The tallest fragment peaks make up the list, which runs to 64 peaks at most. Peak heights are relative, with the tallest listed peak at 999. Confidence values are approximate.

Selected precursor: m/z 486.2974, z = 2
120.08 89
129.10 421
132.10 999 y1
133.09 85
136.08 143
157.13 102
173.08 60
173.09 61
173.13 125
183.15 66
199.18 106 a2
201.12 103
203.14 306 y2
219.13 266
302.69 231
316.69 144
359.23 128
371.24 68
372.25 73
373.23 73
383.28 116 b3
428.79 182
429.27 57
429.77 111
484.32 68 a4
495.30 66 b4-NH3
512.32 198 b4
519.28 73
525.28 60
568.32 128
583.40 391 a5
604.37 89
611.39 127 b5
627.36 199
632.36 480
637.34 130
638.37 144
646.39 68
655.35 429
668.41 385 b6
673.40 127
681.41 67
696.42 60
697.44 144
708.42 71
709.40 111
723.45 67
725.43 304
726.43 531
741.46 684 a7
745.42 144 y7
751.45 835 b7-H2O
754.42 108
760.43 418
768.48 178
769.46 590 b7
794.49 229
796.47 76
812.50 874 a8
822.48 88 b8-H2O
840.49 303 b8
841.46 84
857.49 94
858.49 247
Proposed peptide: LLREVGTAL, probability 99%
Modified residues: none | Chemical formula: C43H78N12O13 | Share of listed intensity explained: 46% | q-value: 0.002 | Protein: Dedicator of cytokinesis protein 9 (DOCK9, Q9BZ29) | Residues: 1118-1126 | Precursor neutral mass: 970.580 Da | Residues the ladder does not order: none

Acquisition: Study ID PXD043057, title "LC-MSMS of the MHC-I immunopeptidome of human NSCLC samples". Organism(s): Homo sapiens. The peptides under study were measured in the absence of a protease digestion step. MS/MS acquired on orbitrap.